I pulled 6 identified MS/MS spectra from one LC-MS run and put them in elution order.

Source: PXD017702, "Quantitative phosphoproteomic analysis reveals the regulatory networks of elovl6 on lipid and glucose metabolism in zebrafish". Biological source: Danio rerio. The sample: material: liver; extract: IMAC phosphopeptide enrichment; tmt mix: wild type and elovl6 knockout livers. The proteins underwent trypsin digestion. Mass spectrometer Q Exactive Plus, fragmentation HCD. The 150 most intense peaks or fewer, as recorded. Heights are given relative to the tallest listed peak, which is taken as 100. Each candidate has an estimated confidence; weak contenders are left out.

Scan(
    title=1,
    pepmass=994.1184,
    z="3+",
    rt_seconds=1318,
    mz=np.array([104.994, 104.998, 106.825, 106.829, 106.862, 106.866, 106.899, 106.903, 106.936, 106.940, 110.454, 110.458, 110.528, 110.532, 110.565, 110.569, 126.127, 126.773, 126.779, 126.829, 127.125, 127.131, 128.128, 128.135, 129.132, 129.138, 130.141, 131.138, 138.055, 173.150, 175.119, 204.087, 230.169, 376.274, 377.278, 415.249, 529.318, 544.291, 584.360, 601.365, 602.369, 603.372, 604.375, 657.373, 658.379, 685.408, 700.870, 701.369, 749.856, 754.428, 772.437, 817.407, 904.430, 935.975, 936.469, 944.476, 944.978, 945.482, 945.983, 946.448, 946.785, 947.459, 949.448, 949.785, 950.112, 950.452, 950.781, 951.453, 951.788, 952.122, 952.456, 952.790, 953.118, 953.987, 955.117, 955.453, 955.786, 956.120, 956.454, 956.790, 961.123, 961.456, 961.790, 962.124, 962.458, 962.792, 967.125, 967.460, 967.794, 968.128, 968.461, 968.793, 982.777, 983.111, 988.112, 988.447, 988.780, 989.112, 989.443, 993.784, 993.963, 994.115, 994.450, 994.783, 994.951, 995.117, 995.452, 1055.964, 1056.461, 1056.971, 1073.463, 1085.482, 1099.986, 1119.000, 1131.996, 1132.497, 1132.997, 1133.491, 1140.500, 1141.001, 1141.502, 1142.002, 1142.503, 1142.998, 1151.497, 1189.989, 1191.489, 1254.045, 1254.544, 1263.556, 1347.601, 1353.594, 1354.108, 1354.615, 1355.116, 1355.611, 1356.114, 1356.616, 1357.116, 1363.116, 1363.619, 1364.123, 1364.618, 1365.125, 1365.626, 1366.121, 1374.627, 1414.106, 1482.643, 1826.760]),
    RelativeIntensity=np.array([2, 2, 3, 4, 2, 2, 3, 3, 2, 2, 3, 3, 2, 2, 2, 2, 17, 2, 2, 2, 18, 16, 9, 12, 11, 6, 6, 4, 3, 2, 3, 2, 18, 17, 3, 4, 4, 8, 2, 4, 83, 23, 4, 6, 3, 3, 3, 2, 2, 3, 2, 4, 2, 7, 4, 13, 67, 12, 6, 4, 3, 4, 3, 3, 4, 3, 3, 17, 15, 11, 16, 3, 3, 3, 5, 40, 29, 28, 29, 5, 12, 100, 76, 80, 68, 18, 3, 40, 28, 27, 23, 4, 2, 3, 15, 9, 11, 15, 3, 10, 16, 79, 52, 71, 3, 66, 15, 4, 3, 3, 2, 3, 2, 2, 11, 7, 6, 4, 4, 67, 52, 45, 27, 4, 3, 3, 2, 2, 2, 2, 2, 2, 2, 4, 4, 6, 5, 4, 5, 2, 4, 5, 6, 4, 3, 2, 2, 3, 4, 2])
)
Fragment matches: y1 (376.274), y3 (602.369), y10²⁺ (749.856), b3 (415.249), b4 (544.291), b5 (657.373), b6 (817.407), b7 (904.430), b9 (1151.497), b11 (1353.594), b12 (1482.643), b15 (1826.760), b17²⁺ (1055.964), b19²⁺ (1189.989), y3-H2O (584.360), y4-H3PO4 (685.408), y5-H3PO4 (772.437), y10-H3PO4²⁺ (700.870), y14-H3PO4²⁺ (946.448), y16-H2O²⁺ (1073.463), b19-H3PO4²⁺ (1141.001), b21-H3PO4²⁺ (1254.045), precursor-H3PO4³⁺ (961.456), precursor-H2O³⁺ (988.112), precursor³⁺ (994.115), intact tag (230.169), reporter ion (126.127), reporter ion (127.125), reporter ion (127.131), reporter ion (128.128), reporter ion (128.135), reporter ion (129.132), reporter ion (129.138), reporter ion (130.141), reporter ion (131.138), y1 M+1 (377.278), y3 M+1 (603.372), y3 M+2 (604.375), b5 M+1 (658.379), y10-H3PO4²⁺ M+1 (701.369), precursor-H3PO4³⁺ M+1 (961.790), precursor-H3PO4³⁺ M+2 (962.124), precursor-H3PO4³⁺ M+3 (962.458), precursor-H2O³⁺ M+1 (988.447), precursor-H2O³⁺ M+2 (988.780), precursor-H2O³⁺ M+3 (989.112), precursor³⁺ M+1 (994.450), precursor³⁺ M+2 (994.783), precursor³⁺ M+3 (995.117), b17²⁺ M+1 (1056.461), b17²⁺ M+2 (1056.971), b19-H3PO4²⁺ M+1 (1141.502), b19-H3PO4²⁺ M+2 (1142.002), b19-H3PO4²⁺ M+3 (1142.503), b21-H3PO4²⁺ M+1 (1254.544)
Best hit: (tmt)-GGAELC(cam)SSC(cam)TTESQEQRST(ph)PEK(tmt) 0.90 / (tmt)-GGAELC(cam)SSC(cam)TTESQEQRS(ph)TPEK(tmt) 0.10
Molecular formula: C110[13C]8H197N32[15N]2O49PS2; Precursor error: -0.8 ppm; Explained intensity: 62%; Backbone bonds with an ion: 12 of 21

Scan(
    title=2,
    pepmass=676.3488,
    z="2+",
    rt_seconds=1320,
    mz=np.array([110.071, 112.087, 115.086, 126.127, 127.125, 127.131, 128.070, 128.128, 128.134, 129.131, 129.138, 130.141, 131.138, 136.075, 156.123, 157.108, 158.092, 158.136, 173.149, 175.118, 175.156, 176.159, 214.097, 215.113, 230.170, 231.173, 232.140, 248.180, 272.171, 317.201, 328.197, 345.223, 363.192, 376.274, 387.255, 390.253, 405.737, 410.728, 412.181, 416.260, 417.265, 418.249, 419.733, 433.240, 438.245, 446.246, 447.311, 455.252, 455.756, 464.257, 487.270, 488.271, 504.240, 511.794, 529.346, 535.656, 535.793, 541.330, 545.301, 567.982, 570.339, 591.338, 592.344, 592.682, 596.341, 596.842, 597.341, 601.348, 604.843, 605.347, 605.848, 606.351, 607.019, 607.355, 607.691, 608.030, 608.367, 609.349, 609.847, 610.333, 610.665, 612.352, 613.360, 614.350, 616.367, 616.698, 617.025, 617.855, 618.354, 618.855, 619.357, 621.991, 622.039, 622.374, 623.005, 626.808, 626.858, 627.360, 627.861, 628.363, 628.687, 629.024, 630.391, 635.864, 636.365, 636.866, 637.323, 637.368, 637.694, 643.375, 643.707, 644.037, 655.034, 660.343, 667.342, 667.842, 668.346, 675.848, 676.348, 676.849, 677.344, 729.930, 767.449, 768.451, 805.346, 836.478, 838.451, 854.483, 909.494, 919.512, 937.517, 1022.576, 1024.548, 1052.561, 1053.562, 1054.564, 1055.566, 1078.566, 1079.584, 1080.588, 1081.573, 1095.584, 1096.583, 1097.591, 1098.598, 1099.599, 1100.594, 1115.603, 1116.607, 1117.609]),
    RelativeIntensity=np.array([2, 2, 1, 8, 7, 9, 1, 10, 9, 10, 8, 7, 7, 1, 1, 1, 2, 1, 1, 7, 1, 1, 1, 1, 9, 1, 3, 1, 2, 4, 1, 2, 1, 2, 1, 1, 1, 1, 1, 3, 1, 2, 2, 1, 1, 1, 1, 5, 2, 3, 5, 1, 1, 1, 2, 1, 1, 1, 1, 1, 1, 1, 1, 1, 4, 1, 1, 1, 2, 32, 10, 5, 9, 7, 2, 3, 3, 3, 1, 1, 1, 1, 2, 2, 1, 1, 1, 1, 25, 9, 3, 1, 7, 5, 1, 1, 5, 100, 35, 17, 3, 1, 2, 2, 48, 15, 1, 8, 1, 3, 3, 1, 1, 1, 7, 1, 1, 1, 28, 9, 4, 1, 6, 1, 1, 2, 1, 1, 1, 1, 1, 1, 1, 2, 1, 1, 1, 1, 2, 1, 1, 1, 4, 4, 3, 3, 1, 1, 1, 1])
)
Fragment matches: y1 (175.118), y2 (232.140), y3 (345.223), y4 (416.260), y5 (529.346), y6 (630.391), y7 (767.449), b1 (317.201), b2 (418.249), b5²⁺ (412.181), b7²⁺ (504.240), y1-H2O (157.108), y1-NH3 (158.092), y2-NH3 (215.113), y3-NH3 (328.197), y6-NH3 (613.360), y8-H3PO4 (836.478), y9-H3PO4 (937.517), b3-H3PO4 (487.270), b5-H2O (805.346), b5-H3PO4²⁺ (363.192), b6-H3PO4²⁺ (419.733), b7-H3PO4 (909.494), b7-H3PO4²⁺ (455.252), b8-H3PO4 (1022.576), b8-H3PO4²⁺ (511.794), a2 (390.253), precursor-H3PO4²⁺ (627.360), precursor-H2O²⁺ (667.342), precursor²⁺ (676.348), immonium H (110.071), immonium R-NH3 (112.087), intact tag (230.170), reporter ion (126.127), reporter ion (127.125), reporter ion (127.131), reporter ion (128.128), reporter ion (128.134), reporter ion (129.131), reporter ion (129.138), reporter ion (130.141), reporter ion (131.138), intact tag M+1 (231.173), y4 M+1 (417.265), b7-H3PO4²⁺ M+1 (455.756), b3-H3PO4 M+1 (488.271), precursor-H3PO4²⁺ M+1 (627.861), precursor-H3PO4²⁺ M+2 (628.363), precursor-H2O²⁺ M+1 (667.842), precursor-H2O²⁺ M+2 (668.346), precursor²⁺ M+1 (676.849), y7 M+1 (768.451)
Best hit: (tmt)-STS(ph)HTLALGR 0.90 / (tmt)-ST(ph)SHTLALGR 0.10
Molecular formula: C51[13C]4H96N16[15N]O20P; Precursor error: -2.2 ppm; Explained intensity: 53%; Backbone bonds with an ion: 9 of 9

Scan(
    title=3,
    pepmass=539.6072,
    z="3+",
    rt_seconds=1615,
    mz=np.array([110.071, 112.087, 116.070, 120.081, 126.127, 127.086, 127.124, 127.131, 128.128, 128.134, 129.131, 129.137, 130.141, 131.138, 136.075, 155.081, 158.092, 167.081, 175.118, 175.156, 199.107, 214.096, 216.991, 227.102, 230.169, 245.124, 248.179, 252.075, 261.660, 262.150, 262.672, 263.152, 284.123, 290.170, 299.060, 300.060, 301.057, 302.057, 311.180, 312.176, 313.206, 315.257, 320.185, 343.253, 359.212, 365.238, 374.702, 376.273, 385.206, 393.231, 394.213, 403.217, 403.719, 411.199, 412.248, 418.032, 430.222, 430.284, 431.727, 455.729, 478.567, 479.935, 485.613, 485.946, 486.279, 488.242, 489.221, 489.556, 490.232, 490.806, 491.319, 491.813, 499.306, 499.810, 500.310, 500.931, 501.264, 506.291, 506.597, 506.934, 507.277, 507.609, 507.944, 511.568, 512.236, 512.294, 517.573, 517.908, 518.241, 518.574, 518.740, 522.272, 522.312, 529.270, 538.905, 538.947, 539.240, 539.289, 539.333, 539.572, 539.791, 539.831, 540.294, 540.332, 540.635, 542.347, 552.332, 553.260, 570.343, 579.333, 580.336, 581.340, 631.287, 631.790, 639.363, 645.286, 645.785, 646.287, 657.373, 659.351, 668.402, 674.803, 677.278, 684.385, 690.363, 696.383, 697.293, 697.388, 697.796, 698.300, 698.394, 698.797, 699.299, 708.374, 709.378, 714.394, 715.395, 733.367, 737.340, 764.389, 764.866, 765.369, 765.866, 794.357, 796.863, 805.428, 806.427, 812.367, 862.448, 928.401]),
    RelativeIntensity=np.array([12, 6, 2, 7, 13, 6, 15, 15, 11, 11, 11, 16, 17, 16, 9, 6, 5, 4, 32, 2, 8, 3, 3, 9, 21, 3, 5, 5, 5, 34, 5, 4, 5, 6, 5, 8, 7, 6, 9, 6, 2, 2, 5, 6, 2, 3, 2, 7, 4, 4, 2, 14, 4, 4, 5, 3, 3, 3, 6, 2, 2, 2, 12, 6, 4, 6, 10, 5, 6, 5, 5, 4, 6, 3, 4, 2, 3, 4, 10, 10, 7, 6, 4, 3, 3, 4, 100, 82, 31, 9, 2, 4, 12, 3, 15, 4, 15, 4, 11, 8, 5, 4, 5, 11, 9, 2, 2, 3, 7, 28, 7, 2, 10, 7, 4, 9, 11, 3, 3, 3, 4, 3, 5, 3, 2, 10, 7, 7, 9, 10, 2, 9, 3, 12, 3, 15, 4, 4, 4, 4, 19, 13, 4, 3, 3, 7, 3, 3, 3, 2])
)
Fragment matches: y1 (175.118), y2 (312.176), y4 (522.312), y4²⁺ (261.660), y5 (579.333), y5²⁺ (290.170), y6 (708.374), y7 (805.428), y7²⁺ (403.217), y8 (862.448), y8²⁺ (431.727), b1 (343.253), b2 (430.284), b6 (812.367), y1-NH3 (158.092), y6-H2O (690.363), y7-H2O²⁺ (394.213), b3-H3PO4 (499.306), b4-H3PO4 (570.343), b5-H3PO4 (657.373), b5-H2O (737.340), b6-H3PO4 (714.394), b6-H2O (794.357), a1 (315.257), int(GPE) (284.123), immonium H (110.071), immonium R-NH3 (112.087), intact tag (230.169), reporter ion (126.127), reporter ion (127.124), reporter ion (127.131), reporter ion (128.128), reporter ion (128.134), reporter ion (129.131), reporter ion (129.137), reporter ion (130.141), reporter ion (131.138), y7²⁺ M+1 (403.719), b3-H3PO4 M+1 (500.310), y5 M+1 (580.336), y5 M+2 (581.340), y6 M+1 (709.378), b6-H3PO4 M+1 (715.395), y7 M+1 (806.427)
Best hit: (tmt)-LSS(ph)ASGPEGPLHR 0.95
Molecular formula: C63[13C]4H111N19[15N]O24P; Precursor error: +4.7 ppm; Explained intensity: 32%; Backbone bonds with an ion: 9 of 12; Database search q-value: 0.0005

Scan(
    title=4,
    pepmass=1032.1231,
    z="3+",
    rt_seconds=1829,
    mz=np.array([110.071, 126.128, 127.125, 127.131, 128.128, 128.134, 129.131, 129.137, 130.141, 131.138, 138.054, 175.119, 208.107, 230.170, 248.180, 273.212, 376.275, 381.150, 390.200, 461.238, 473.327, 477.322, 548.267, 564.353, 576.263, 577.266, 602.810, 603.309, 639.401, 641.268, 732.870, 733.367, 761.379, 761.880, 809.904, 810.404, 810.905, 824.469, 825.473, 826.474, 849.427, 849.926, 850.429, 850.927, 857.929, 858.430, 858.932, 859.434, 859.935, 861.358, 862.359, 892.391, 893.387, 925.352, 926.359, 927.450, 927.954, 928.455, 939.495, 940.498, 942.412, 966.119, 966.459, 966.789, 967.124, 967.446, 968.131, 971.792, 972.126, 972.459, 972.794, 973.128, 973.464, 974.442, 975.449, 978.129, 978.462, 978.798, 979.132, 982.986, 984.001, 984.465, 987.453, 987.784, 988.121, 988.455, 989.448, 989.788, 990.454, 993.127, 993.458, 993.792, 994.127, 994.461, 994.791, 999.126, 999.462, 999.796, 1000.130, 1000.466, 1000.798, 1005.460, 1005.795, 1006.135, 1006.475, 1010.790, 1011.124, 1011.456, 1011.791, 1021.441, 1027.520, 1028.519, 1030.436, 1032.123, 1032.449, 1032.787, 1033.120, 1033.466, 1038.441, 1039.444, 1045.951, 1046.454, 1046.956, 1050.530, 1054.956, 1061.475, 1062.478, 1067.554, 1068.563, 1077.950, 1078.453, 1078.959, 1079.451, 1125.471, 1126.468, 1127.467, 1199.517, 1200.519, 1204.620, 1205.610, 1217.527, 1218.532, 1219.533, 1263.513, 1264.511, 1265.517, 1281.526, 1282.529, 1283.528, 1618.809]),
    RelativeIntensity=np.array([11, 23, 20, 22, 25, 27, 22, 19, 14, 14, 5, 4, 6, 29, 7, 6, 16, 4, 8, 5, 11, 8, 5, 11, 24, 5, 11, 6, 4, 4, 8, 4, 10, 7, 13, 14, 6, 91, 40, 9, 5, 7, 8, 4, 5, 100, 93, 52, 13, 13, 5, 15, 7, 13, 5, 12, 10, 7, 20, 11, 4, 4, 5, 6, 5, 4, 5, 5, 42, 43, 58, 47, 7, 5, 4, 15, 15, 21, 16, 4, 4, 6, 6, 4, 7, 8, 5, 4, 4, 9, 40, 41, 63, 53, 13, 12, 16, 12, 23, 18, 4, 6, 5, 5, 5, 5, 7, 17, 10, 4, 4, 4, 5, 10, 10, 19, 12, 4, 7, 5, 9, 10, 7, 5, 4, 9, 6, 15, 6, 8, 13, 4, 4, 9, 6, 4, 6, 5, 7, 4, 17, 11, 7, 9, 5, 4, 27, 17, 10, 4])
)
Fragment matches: y1 (376.275), y2 (477.322), y3 (564.353), y5 (824.469), y6 (939.495), y7 (1067.554), y8 (1204.620), y8²⁺ (602.810), y10²⁺ (732.870), y11²⁺ (761.379), y12 (1618.809), y12²⁺ (809.904), y13²⁺ (858.430), b1 (390.200), b2 (461.238), b3 (576.263), b6 (925.352), b7 (1038.441), b8 (1125.471), y7-NH3 (1050.530), y13-H2O²⁺ (849.427), b6-CH4SO (861.358), b7-CH4SO (974.442), b8-CH4SO (1061.475), b10-H3PO4 (1281.526), a3 (548.267), precursor-CH4SO³⁺ (1010.790), precursor³⁺ (1032.123), int(HQD) (381.150), int(PYHQD) (641.268), immonium H (110.071), intact tag (230.170), reporter ion (126.128), reporter ion (127.125), reporter ion (127.131), reporter ion (128.128), reporter ion (128.134), reporter ion (129.131), reporter ion (129.137), reporter ion (130.141), reporter ion (131.138), b3 M+1 (577.266), y8²⁺ M+1 (603.309), y10²⁺ M+1 (733.367), y11²⁺ M+1 (761.880), y12²⁺ M+1 (810.404), y12²⁺ M+2 (810.905), y5 M+1 (825.473), y5 M+2 (826.474), y13-H2O²⁺ M+1 (849.926), y13-H2O²⁺ M+2 (850.429), y13-H2O²⁺ M+3 (850.927), y13²⁺ M+1 (858.932), y13²⁺ M+2 (859.434), y13²⁺ M+3 (859.935), b6-CH4SO M+1 (862.359), b6 M+1 (926.359), y6 M+1 (940.498), b7-CH4SO M+1 (975.449), precursor-CH4SO³⁺ M+1 (1011.124), precursor-CH4SO³⁺ M+2 (1011.456), precursor-CH4SO³⁺ M+3 (1011.791), precursor³⁺ M+1 (1032.449), precursor³⁺ M+2 (1032.787), precursor³⁺ M+3 (1033.120), b7 M+1 (1039.444), b8-CH4SO M+1 (1062.478), y7 M+1 (1068.563), b8 M+1 (1126.468), b8 M+2 (1127.467), b10-H3PO4 M+1 (1282.529), b10-H3PO4 M+2 (1283.528)
Best hit: (tmt)-C(cam)ADM(ox)SDLSSS(ph)PPGPYHQDPYSTK(tmt) 0.95
Molecular formula: C123[13C]8H199N30[15N]2O48PS2; Precursor error: -0.9 ppm; Explained intensity: 55%; Backbone bonds with an ion: 17 of 22; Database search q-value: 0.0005

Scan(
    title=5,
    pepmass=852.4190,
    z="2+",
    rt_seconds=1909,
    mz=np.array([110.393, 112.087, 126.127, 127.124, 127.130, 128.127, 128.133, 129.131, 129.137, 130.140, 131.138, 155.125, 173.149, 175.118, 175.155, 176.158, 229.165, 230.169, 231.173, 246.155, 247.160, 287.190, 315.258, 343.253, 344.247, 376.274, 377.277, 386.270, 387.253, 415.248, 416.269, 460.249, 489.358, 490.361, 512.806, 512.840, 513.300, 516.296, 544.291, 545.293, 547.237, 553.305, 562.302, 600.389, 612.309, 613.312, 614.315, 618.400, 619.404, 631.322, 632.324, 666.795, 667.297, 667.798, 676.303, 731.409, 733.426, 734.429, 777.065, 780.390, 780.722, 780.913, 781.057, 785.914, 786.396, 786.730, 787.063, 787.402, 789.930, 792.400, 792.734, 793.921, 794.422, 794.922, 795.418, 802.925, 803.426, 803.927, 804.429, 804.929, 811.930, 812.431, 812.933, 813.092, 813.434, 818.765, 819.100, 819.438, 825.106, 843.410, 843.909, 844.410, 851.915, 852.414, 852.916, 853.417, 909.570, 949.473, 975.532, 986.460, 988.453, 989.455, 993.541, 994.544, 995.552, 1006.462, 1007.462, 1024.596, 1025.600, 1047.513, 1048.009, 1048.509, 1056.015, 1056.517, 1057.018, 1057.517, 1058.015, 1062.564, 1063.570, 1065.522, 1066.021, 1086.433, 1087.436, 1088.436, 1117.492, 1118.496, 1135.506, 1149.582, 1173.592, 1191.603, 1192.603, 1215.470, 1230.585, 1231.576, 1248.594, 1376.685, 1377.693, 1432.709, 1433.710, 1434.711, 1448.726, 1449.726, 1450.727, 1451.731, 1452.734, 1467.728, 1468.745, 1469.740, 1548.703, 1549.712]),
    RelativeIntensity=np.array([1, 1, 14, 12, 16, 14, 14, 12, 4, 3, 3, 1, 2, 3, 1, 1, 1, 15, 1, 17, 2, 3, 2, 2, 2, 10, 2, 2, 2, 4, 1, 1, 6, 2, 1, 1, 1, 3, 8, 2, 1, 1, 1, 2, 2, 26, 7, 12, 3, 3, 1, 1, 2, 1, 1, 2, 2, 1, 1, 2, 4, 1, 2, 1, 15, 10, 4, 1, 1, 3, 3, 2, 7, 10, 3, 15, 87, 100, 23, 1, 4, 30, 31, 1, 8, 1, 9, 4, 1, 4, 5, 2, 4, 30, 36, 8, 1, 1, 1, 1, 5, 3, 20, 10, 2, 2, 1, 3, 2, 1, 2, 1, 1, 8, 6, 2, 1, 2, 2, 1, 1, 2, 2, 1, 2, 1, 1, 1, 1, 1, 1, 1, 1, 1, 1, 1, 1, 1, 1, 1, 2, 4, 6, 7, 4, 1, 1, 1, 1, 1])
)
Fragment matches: y1 (376.274), y2 (489.358), y3 (618.400), y4 (733.426), y6 (993.541), b1 (287.190), b2 (415.248), b3 (544.291), b7 (1086.433), b8 (1215.470), y3-H2O (600.389), y6-H2O (975.532), y7-H3PO4 (1062.564), y8-H3PO4 (1191.603), b4-H3PO4 (613.312), b7-H3PO4 (988.453), b8-H3PO4 (1117.492), b9-H3PO4 (1230.585), a2 (387.253), a3 (516.296), precursor-H3PO4²⁺ (803.426), precursor-H2O²⁺ (843.410), precursor-NH3²⁺ (843.909), precursor²⁺ (852.414), intact tag (230.169), reporter ion (126.127), reporter ion (127.124), reporter ion (127.130), reporter ion (128.127), reporter ion (128.133), reporter ion (129.131), reporter ion (129.137), reporter ion (130.140), reporter ion (131.138), intact tag M+1 (231.173), y1 M+1 (377.277), y2 M+1 (490.361), b3 M+1 (545.293), b4-H3PO4 M+1 (614.315), y3 M+1 (619.404), y4 M+1 (734.429), precursor-H3PO4²⁺ M+1 (803.927), precursor-H3PO4²⁺ M+2 (804.429), precursor-H3PO4²⁺ M+3 (804.929), precursor-NH3²⁺ M+1 (844.410), precursor²⁺ M+1 (852.916), precursor²⁺ M+2 (853.417), b7-H3PO4 M+1 (989.455), y6 M+1 (994.544), y6 M+2 (995.552), y7-H3PO4 M+1 (1063.570), b7 M+1 (1087.436), b7 M+2 (1088.436), b8-H3PO4 M+1 (1118.496), y8-H3PO4 M+1 (1192.603)
Best hit: (tmt)-GQES(ph)PYDELK(tmt) 0.99
Molecular formula: C66[13C]8H117N14[15N]2O27P; Precursor error: +0.8 ppm; Explained intensity: 64%; Backbone bonds with an ion: 8 of 9; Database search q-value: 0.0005

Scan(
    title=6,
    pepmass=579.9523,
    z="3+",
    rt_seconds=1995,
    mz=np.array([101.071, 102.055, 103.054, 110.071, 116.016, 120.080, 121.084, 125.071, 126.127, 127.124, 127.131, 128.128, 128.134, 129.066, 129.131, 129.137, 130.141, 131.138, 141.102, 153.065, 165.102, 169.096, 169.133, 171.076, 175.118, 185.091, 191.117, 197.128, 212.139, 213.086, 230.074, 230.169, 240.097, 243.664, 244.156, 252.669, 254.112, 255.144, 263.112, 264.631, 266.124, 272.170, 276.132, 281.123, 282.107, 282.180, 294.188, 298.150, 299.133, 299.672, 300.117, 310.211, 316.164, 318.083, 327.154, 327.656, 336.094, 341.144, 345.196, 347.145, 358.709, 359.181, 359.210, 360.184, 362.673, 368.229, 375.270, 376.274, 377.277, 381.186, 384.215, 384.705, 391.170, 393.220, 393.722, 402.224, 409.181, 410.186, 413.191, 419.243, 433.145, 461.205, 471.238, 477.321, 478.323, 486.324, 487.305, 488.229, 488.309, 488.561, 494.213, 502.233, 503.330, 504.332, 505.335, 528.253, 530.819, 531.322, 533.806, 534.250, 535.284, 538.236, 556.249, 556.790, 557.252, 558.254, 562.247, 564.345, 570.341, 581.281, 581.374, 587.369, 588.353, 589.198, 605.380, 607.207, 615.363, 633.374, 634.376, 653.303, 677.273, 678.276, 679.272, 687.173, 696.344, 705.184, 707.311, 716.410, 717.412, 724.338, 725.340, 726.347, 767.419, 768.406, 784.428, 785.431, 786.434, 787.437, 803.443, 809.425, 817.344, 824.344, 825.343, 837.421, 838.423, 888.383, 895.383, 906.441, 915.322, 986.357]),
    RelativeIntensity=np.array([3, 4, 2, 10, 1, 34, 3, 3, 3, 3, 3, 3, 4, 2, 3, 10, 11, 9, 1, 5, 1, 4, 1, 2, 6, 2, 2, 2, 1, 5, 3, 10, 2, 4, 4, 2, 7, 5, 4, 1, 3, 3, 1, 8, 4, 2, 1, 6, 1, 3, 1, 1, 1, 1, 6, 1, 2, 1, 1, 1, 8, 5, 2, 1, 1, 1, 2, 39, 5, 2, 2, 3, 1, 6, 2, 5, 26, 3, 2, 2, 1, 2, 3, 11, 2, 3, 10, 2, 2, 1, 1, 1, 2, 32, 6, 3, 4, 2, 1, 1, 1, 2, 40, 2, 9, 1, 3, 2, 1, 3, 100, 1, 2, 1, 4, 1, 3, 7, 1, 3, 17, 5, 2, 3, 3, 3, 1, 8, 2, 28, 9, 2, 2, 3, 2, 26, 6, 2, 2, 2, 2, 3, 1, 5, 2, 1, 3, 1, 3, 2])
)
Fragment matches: y1 (376.274), y2 (504.332), y2²⁺ (252.669), y3 (633.374), b2 (281.123), b3 (409.181), b4 (556.249), b5 (653.303), b5²⁺ (327.154), b6 (724.338), b6²⁺ (362.673), b7 (837.421), y2-H2O (486.324), y2-NH3 (487.305), y2-NH3²⁺ (244.156), y3-H2O (615.363), y4-H3PO4 (716.410), y4-H3PO4²⁺ (358.709), y5-H3PO4 (803.443), y5-H3PO4²⁺ (402.224), b2-H2O (263.112), b3-H2O (391.170), b4-H2O (538.236), b6-NH3 (707.311), b8-H2O (906.441), a3 (381.186), a4 (528.253), a6 (696.344), a7 (809.425), int(PA-CO) (141.102), int(PA) (169.096), int(HQ) (266.124), int(QF) (276.132), int(PAL) (282.180), int(FPA) (316.164), int(HQF) (413.191), immonium Q (101.071), immonium E (102.055), immonium H (110.071), immonium F (120.080), intact tag (230.169), reporter ion (126.127), reporter ion (127.124), reporter ion (127.131), reporter ion (128.128), reporter ion (128.134), reporter ion (129.131), reporter ion (129.137), reporter ion (130.141), reporter ion (131.138), immonium F M+1 (121.084), b5²⁺ M+1 (327.656), y4-H3PO4²⁺ M+1 (359.210), y1 M+1 (377.277), b3 M+1 (410.186), y2-NH3 M+1 (488.309), y2 M+1 (505.335), b4 M+1 (557.252), b4 M+2 (558.254), y3 M+1 (634.376), y4-H3PO4 M+1 (717.412), b6 M+1 (725.340), b6 M+2 (726.347), b7 M+1 (838.423)
Best hit: (ac)-THQFPALST(ph)EQK(tmt) 0.90 / (ac)-THQFPALS(ph)TEQK(tmt) 0.10
Molecular formula: C71[13C]4H118N18[15N]O26P; Precursor error: +0.8 ppm; Explained intensity: 55%; Backbone bonds with an ion: 9 of 11; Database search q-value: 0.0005